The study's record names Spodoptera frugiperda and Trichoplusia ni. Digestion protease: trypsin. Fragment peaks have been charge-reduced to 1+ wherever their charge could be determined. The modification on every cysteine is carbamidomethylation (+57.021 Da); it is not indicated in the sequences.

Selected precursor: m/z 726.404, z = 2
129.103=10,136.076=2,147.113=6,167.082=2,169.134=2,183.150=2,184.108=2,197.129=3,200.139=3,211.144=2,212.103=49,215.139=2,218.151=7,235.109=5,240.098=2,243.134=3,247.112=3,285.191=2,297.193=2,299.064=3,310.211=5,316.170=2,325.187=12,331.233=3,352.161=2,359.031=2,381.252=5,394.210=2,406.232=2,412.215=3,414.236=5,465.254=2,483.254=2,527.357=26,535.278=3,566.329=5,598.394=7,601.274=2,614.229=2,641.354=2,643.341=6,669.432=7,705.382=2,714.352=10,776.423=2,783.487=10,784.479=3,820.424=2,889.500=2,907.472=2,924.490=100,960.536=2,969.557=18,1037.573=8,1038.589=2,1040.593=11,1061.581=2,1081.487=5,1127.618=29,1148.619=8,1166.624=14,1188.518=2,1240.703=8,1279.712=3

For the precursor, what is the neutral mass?
First m/z − 1.00728, then × 2: 1450.793 Da.

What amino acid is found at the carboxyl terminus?
Lysine, K.

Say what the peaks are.
147.11 y1
218.15 y2
331.23 y3
527.36 y5
598.39 y6
669.43 y7
783.49 y8
969.56 y9
1040.59 y10
1127.62 y11
1240.70 y12
212.10 b2
325.19 b3
412.22 b4
483.25 b5
129.10 y1-H2O
200.14 y2-H2O
394.21 b4-H2O
465.25 b5-H2O
184.11 a2
297.19 a3
169.13 int(PV-CO)
197.13 int(PV)
310.21 int(PVI)
381.25 int(APVI)

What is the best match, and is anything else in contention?
PNISAWNAAPVIAK - 0.99

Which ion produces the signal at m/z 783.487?
m/z 783.487 is assigned as y8, that is, the last 8 residues (NAAPVIAK), charge 1+.